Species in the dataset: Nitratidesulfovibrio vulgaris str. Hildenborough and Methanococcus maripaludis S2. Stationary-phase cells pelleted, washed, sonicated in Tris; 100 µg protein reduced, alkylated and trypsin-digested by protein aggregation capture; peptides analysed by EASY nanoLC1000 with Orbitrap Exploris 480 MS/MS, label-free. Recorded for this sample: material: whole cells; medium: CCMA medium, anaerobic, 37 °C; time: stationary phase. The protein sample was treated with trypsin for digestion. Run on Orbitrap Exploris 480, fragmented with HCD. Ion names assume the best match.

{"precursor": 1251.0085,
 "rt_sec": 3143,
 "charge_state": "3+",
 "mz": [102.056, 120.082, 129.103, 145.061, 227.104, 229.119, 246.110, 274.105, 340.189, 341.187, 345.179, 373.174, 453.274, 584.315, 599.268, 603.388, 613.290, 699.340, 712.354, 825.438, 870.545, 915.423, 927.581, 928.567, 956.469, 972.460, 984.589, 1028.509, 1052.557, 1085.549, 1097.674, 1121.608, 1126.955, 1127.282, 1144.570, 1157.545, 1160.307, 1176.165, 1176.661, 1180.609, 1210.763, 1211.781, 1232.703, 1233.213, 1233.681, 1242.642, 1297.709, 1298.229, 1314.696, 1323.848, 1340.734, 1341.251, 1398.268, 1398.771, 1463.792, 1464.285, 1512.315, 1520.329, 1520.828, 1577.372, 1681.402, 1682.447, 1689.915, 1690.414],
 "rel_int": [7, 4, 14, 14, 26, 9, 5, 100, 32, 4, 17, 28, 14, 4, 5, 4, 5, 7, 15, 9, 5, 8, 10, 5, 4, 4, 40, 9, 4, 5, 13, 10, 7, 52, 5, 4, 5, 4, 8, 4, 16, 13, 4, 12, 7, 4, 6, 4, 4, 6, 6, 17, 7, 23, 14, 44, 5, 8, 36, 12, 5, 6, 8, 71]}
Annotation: 603.388 = y5, 870.545 = y8, 927.581 = y9, 984.589 = y10, 1097.674 = y11, 1210.763 = y12, 1323.848 = y13, 1176.165 = y22^2+, 1232.703 = y23^2+, 1340.734 = y25^2+, 1398.268 = y26^2+, 1463.792 = y27^2+, 1520.329 = y28^2+, 1689.915 = y31^2+, 145.061 = b2, 274.105 = b3, 373.174 = b4, 599.268 = b6, 712.354 = b7, 825.438 = b8, 956.469 = b9, 129.103 = y1-H2O, 1681.402 = y31-NH3^2+, 246.110 = a3, 345.179 = a4, 340.189 = internal-PEI, 453.274 = internal-PEII, 584.315 = internal-PEIIM, 699.340 = internal-PEIIMD, 102.056 = imm(E), 1176.661 = y22^2+ M+1, 1464.285 = y27^2+ M+1
Interpretation: SGEVPEIIMDSEIELDEADKNLILIGGPVANKLTK
Conf.: low
Other candidates: SGEVPEILMDSEIELDEADKNLILIGGPVANKLTK (low)